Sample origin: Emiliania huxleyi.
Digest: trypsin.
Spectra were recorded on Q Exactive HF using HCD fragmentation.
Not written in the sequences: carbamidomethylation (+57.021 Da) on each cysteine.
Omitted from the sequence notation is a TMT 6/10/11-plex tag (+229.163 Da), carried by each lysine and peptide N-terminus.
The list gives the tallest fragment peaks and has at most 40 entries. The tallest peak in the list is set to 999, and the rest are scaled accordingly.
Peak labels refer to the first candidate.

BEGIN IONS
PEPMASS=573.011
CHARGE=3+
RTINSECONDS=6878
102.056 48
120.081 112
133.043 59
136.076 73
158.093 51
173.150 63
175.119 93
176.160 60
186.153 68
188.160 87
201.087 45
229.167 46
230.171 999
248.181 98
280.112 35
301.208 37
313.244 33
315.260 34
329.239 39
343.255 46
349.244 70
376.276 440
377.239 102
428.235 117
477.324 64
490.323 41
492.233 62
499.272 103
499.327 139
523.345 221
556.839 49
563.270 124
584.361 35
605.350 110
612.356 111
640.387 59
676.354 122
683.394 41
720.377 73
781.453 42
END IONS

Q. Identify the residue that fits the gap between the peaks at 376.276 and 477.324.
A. A gap of 101.048 fits threonine (T), residue mass 101.048.

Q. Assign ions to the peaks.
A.
- 230.171: cleaved tag
- 376.276: y1
- 499.327: y4++
- 120.081: Imm-F
- 605.350: b3
- 377.239: b1
- 136.076: Imm-Y
- 720.377: b4
- 349.244: a1
- 477.324: y2
- 640.387: y3
- 556.839: y5++
- 490.323: b2

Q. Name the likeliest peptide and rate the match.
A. FLDDKYTK
Reliability: 99%
Runners-up: none